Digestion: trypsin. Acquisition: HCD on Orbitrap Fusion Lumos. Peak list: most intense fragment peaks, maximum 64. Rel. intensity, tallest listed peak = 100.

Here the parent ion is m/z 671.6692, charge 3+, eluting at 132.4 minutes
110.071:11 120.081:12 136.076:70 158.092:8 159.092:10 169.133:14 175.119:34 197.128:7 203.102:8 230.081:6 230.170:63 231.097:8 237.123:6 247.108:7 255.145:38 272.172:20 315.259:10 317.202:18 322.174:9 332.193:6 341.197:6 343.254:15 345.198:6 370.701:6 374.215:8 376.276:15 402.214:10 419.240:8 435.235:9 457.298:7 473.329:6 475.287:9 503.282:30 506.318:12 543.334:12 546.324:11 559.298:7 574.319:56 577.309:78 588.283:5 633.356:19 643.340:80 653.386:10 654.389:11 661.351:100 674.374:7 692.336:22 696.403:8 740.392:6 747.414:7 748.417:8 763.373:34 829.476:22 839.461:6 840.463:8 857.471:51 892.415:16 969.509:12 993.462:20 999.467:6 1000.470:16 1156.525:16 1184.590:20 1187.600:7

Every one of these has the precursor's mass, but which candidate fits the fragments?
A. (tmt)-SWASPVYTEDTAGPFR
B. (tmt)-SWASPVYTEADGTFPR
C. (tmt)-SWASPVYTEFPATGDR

Candidate B. How many b and y ions does each candidate match? 11 for A, 14 for B and 10 for C.

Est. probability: 99%
Labelled peaks: [(120.081, "Imm-F"), (136.076, "Imm-Y"), (158.092, "y1-NH3"), (159.092, "Imm-W"), (169.133, "internal PV-CO"), (175.119, "y1"), (197.128, "internal PV"), (203.102, "internal TE-CO"), (230.170, "cleaved tag"), (231.097, "internal TE"), (255.145, "y2-NH3"), (272.172, "y2"), (317.202, "b1"), (402.214, "y3-NH3"), (419.240, "y3"), (475.287, "a2"), (503.282, "b2"), (546.324, "a3"), (559.298, "y5-H2O"), (574.319, "b3"), (577.309, "y5"), (633.356, "a4"), (643.340, "b4-H2O"), (661.351, "b4"), (692.336, "y6"), (740.392, "b5-H2O"), (763.373, "y7"), (829.476, "a6"), (839.461, "b6-H2O"), (857.471, "b6"), (892.415, "y8"), (993.462, "y9"), (1156.525, "y10")]